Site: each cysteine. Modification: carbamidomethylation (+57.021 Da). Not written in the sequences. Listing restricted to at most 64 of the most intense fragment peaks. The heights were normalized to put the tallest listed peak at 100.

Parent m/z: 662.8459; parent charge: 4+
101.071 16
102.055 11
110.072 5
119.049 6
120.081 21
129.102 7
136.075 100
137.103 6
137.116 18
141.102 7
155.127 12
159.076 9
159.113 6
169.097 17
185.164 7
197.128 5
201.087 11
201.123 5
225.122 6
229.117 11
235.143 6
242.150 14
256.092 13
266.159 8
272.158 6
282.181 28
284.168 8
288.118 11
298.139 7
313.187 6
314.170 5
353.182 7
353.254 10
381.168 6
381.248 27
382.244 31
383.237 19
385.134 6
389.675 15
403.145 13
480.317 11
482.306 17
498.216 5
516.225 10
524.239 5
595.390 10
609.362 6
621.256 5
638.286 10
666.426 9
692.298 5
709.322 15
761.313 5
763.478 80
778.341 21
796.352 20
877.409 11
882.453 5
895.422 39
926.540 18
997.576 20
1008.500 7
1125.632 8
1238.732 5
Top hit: K(+8.01)EEENASVIDSAELQAYPALVVEK(+8.01)
Confidence: 99%
Formula: C103[13C]12H186N24[15N]4O42 | Error: -0.7 ppm | Share of listed intensity explained: 82% | Protein's organism: Homo sapiens | Neutral mass: 2647.354 Da | Residues the ladder does not order: K1-E2, D10-E13
Interpreted peaks:
101.071 16 imm Q
102.055 11 imm E
110.072 5 unassigned
119.049 6 unassigned
120.081 21 unassigned
129.102 7 unassigned
136.075 100 imm Y
137.103 6 unassigned
137.116 18 y1-H2O
141.102 7 internal PA-CO
155.127 12 y1
159.076 9 internal AS
159.113 6 unassigned
169.097 17 internal PA
185.164 7 unassigned
197.128 5 unassigned
201.087 11 internal AE
201.123 5 internal ID-CO
225.122 6 unassigned
229.117 11 internal ID
235.143 6 unassigned
242.150 14 internal LQ
256.092 13 unassigned
266.159 8 b2
272.158 6 unassigned
282.181 28 internal PAL
284.168 8 y2
288.118 11 internal SAE
298.139 7 unassigned
313.187 6 internal LQA
314.170 5 internal AEL
353.182 7 unassigned
353.254 10 unassigned
381.168 6 unassigned
381.248 27 internal PALV
382.244 31 y7++
383.237 19 y3
385.134 6 unassigned
389.675 15 b7-H2O++
403.145 13 internal DSAE
480.317 11 internal PALVV
482.306 17 y4
498.216 5 unassigned
516.225 10 unassigned
524.239 5 b4
595.390 10 y5
609.362 6 internal PALVVE
621.256 5 b5-NH3
638.286 10 b5
666.426 9 y6
692.298 5 b6-NH3
709.322 15 b6
761.313 5 unassigned
763.478 80 y7
778.341 21 b7-H2O
796.352 20 b7
877.409 11 b8-H2O
882.453 5 unassigned
895.422 39 b8
926.540 18 y8
997.576 20 y9
1008.500 7 b9
1125.632 8 y10
1238.732 5 y11

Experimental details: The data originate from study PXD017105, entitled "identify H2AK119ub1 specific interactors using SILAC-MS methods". organism=Homo sapiens. Conditions of this sample: strain: HEK293T; material: nuclear extract pull-down; extract: mononucleosome pull-down, in-gel digest; bait: H2AK119ub1 mononucleosome and unmodified H2A mononucleosome mixed. Proteins were cut into peptides with trypsin. Acquisition details: instrument Q Exactive, fragmentation HCD.